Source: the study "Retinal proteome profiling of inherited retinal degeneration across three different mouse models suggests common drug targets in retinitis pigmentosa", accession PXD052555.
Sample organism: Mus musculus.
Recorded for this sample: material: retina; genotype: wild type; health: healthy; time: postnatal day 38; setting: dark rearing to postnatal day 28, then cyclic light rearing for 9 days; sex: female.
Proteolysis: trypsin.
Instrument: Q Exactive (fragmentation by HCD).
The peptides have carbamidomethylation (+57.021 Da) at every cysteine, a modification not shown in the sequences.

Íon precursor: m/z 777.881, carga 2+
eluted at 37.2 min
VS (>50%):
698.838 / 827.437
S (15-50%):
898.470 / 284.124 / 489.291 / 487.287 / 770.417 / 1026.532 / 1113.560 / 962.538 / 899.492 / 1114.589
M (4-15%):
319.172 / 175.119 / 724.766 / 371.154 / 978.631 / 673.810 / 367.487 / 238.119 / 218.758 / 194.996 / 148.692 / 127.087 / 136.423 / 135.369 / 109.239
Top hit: GTPGESGAAGPSGPIGSR (90%)
Calculated monoisotopic mass: 1553.7434 Da
Share of listed intensity explained: 62%
Bonds covered: 8 of 17
Protein: Collagen alpha-2(I) chain (Col1a2, Q01149)
Position in protein: 598-615
Taxon: Mus musculus
Neutral mass: 1553.747 Da
Peaks accounted for: 175.119 (y1+ +R); 319.172 (y3+ +GS); 770.417 (y8+); 827.437 (y9+ +G); 898.470 (y10+ +A); 1026.532 (y12+ +GA); 1113.560 (y13+ +S); 698.838 (y16++ +PGE); 238.119 (b3-H2O+); 284.124 (int. PGE); 371.154 (int. PGES)